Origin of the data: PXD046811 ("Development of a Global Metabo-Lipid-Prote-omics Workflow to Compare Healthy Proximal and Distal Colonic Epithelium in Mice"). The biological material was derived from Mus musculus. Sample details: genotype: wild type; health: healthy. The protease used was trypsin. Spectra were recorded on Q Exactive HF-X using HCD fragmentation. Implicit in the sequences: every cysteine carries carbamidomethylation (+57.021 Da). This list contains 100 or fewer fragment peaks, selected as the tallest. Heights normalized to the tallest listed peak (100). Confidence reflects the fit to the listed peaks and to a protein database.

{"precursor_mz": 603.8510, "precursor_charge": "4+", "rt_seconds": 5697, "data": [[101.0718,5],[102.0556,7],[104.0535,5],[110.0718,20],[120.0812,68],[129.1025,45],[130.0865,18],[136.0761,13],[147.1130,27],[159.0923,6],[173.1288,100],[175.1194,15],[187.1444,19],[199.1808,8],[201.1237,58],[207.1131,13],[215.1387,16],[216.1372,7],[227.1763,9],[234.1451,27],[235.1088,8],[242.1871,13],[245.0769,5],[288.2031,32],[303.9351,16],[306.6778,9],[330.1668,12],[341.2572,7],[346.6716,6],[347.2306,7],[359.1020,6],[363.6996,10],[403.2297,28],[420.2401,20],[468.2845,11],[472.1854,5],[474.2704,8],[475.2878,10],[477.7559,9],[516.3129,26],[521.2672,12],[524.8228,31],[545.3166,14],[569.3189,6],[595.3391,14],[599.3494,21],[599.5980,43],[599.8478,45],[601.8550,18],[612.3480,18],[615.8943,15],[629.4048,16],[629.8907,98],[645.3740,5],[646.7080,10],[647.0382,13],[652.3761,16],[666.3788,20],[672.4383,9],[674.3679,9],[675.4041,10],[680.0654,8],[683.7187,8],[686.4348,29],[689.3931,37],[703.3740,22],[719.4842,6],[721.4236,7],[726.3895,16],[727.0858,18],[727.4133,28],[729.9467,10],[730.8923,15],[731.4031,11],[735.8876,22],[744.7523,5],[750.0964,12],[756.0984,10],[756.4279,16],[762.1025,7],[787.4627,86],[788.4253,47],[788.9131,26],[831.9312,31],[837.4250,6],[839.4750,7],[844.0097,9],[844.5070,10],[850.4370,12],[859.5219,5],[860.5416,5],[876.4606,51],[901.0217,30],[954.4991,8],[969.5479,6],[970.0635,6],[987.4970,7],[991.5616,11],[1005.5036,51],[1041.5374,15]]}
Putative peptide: RQGGLGPIRIPLLSDLNHQISK
How sure: firm
PTMs: none
Chemical formula: C106H182N34O30
Theoretical neutral mass: 2411.3761 Da
Matched intensity: 56%
Bonds covered: 14 of 21
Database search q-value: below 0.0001
From protein: Peroxiredoxin-4 (Prdx4, O08807)
Location: 168-189
Taxon: Mus musculus
Residues the ladder does not order: R1-G6, P7-I8, P11-L12
Labelled peaks:
mz,ion
101.0718,immonium Q
110.0718,immonium H
129.1025,y1-18
130.0865,y1-17
147.1130,y1
173.1288,internal LS-28
199.1808,internal LL-28
201.1237,internal LS
216.1372,y2-18
227.1763,internal LL
234.1451,y2
306.6778,y5^2+
347.2306,y3
363.6996,y6^2+
420.2401,y7^2+
468.2845,b9^2+
475.2878,y4
477.7559,y8^2+
516.3129,b10-17^2+
521.2672,y9^2+
524.8228,b10^2+
545.3166,y14^3+
569.3189,b6
599.3494,prec-18^4+
599.5980,prec-17^4+
599.8478,prec-17^4+ iso1
612.3480,y5
629.8907,b12^2+
646.7080,b18^3+
647.0382,b18^3+ iso1
674.3679,y12-17^2+
686.4348,b13^2+
689.3931,b19^3+
726.3895,y6
727.0858,b20^3+
729.9467,b14^2+
756.0984,b21^3+
756.4279,b21^3+ iso1
787.4627,b15^2+
839.4750,y7
844.0097,b16^2+
844.5070,b16^2+ iso1
901.0217,b17^2+
954.4991,y8
969.5479,b18^2+
1041.5374,y9
Further peaks fit a co-eluting peptide: LKVPPAINQFTQALDR/3 at m/z 604.34, with y1 175.1194, b2 242.1871, b3 341.2572, y3 403.2297, y4 474.2704, y6 703.3740, b7 719.4842, y7 850.4370